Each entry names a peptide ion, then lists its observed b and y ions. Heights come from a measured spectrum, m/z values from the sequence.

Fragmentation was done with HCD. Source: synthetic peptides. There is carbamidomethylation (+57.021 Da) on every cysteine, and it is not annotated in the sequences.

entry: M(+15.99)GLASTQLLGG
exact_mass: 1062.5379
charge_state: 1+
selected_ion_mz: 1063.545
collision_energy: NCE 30
masses: [205.064,246.145,318.148,359.229,389.185,476.217,487.287,577.265,705.324,818.408,931.492,988.513]
heights: [26,4,100,5,66,23,7,13,35,52,13,5]
ann: ["b2","y3","b3","y4","b4","b5","y5","b6","b7","b8","b9","b10"]

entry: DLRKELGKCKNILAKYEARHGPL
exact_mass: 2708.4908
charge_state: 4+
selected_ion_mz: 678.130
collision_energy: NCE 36
masses: [132.102,229.118,229.155,286.176,321.682,325.690,385.219,423.235,448.247,470.782,471.743,485.942,513.314,535.791,547.315,550.798,571.309,579.336,590.654,614.845,627.851,633.352,642.357,644.368,650.373,652.360,671.867,728.409,741.415,755.441,779.416,784.951,805.462,812.462,820.469,884.517,885.478,940.557,942.479,1070.574,1141.611,1367.779]
heights: [4,5,42,12,5,4,9,23,7,27,24,11,7,22,8,12,15,18,7,26,9,9,28,9,68,8,19,34,24,16,73,20,11,26,31,7,23,23,100,26,35,7]
ann: ["y1","b2","y2","y3","b5++","y6++","b3","y4","b11+++","b8++","y8++","b12+++","b4","y9++","b14+++","b9++","y10++","y5","y15+++","b10++","y11++","y16+++","b5","b16+++","y6","y17+++","b11++","b12++","y13++","b6","y7","b13++","y14++","b7","b14++","b15++","y15++","b8","y8","y9","y10","y12"]

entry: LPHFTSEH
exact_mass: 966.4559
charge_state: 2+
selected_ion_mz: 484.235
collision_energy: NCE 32
masses: [156.077,211.144,348.203,372.151,379.167,427.693,473.199,620.267,683.351,757.326,812.394,854.379]
heights: [66,7,8,10,100,62,27,56,2,27,3,6]
ann: ["y1","b2","b3","y3","y6++","y7++","y4","y5","b6","y6","b7","y7"]

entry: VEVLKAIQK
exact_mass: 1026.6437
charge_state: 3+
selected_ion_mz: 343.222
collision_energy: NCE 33
masses: [138.089,147.113,229.118,275.171,328.187,350.739,388.255,400.274,459.293,587.388,700.472,799.540]
heights: [6,100,59,28,6,8,20,10,59,51,31,13]
ann: ["y2++","y1","b2","y2","b3","y6++","y3","y7++","y4","y5","y6","y7"]

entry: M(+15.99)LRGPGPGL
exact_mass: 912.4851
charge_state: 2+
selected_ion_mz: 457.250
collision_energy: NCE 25
masses: [132.102,261.127,286.176,314.665,343.198,363.192,391.703,417.228,440.250,474.249,497.272,571.302,628.324,653.373,766.457,782.398]
heights: [10,3,46,7,3,14,46,9,7,7,9,4,100,26,6,38]
ann: ["y1","b2","y3","b6++","y4","b7++","b8++","b3","y5","b4","y6","b5","b6","y7","y8","b8"]

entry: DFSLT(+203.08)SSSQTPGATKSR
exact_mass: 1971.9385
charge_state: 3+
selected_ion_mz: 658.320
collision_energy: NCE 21
masses: [263.103,350.135,358.706,463.219,516.775,560.291,603.807,716.405,755.871,812.413,855.929]
heights: [39,23,5,4,6,12,29,6,43,20,100]
ann: ["b2","b3","y7++","b4","y10++","y11++","y12++","y7","y13++","y14++","y15++"]

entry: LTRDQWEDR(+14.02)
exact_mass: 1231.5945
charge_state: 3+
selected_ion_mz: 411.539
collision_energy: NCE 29
masses: [189.135,215.139,304.162,433.204,486.267,509.739,560.263,614.326,619.283,747.342,800.405,862.369]
heights: [23,2,25,33,9,15,100,15,13,3,3,4]
ann: ["y1","b2","y2","y3","b4","y7++","y8++","b5","y4","y5","b6","y6"]

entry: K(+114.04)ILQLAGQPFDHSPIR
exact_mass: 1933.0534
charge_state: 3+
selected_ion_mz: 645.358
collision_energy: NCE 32
masses: [175.119,305.177,355.732,356.229,362.690,385.256,391.250,436.225,469.313,472.288,484.751,548.780,577.291,597.372,609.347,612.810,669.352,710.456,724.374,733.381,775.410,781.493,789.923,838.515,846.465,871.442,966.573,968.495,1096.553,1153.575,1224.612,1337.696]
heights: [11,4,2,17,3,14,3,4,15,20,58,1,12,13,41,20,22,16,29,12,1,4,33,5,5,14,6,100,4,20,18,11]
ann: ["y1","y5++","b5++","b2","y6++","y3","b6++","y7++","b3","y4","y8++","y9++","y10++","b4","y5","y11++","y12++","b5","y6","y13++","b13++","b6","y14++","b7","y15++","y7","b8","y8","y9","y10","y11","y12"]

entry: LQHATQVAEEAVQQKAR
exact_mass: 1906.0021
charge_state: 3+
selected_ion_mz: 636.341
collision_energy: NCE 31
masses: [175.119,242.150,246.156,340.180,365.222,374.251,379.209,389.714,400.741,450.246,465.262,489.754,502.310,529.783,554.275,565.302,589.794,614.836,630.368,678.865,679.352,764.908,778.421,800.474,833.437,849.458,929.516,978.500,1058.559,1107.543,1129.596,1178.580,1228.664]
heights: [23,16,16,6,10,16,23,6,19,6,16,10,32,16,13,39,6,10,68,10,16,42,19,52,100,6,39,10,26,6,29,6,6]
ann: ["y1","b2","y2","b6++","y6++","y3","b3","b7++","y7++","b4","y8++","b9++","y4","y9++","b10++","y10++","b11++","y11++","y5","y12++","b6","y14++","b7","y7","y15++","b8","y8","b9","y9","b10","y10","b11","y11"]

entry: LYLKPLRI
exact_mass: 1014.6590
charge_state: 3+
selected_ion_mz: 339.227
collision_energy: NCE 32
masses: [249.674,277.155,288.203,313.721,401.287,451.795,498.340,626.435,739.519]
heights: [4,3,5,4,6,2,100,33,9]
ann: ["y4++","b2","y2","y5++","y3","y7++","y4","y5","y6"]

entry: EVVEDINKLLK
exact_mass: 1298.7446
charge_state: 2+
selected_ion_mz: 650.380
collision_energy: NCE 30
masses: [147.113,229.118,328.187,486.790,501.376,536.324,585.858,615.419,728.503,843.530,972.572,1071.641]
heights: [23,71,9,18,10,88,11,21,22,55,100,91]
ann: ["y1","b2","b3","y8++","y4","y9++","y10++","y5","y6","y7","y8","y9"]

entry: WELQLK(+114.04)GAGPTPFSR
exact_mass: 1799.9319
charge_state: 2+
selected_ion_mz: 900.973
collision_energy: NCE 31
masses: [175.119,262.151,316.129,409.219,429.213,506.272,557.272,566.299,607.320,622.841,670.356,686.870,704.373,743.412,761.394,807.934,832.431,889.453,912.494,969.515,1040.552,1097.574,1131.591,1244.675,1295.674,1372.733,1485.817,1614.860]
heights: [6,6,33,2,11,32,14,4,2,5,11,4,15,19,48,3,15,100,11,2,6,21,45,30,3,12,7,1]
ann: ["y1","y2","b2","y3","b3","y4","b4","y10++","y5","y11++","b5","y12++","y6","y13++","y7","y14++","y8","y9","b6","b7","b8","b9","y10","y11","b11","y12","y13","y14"]

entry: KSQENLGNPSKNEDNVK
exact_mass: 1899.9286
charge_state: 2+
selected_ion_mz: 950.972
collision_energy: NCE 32
masses: [147.113,246.181,344.193,360.224,473.235,475.251,604.294,700.362,718.337,757.384,828.385,843.408,846.432,871.427,877.919,886.924,933.464,1030.516,1144.559,1201.581,1297.650,1314.665,1428.708,1541.719,1557.750]
heights: [12,12,15,35,12,21,18,26,24,15,24,15,18,68,41,56,24,100,12,53,12,15,18,24,12]
ann: ["y1","y2","b3","y3","b4","y4","y5","b6","y6","b7","b15++","y15++","y7","b8","b16++","y16++","y8","y9","y10","y11","b12","y12","y13","b14","y14"]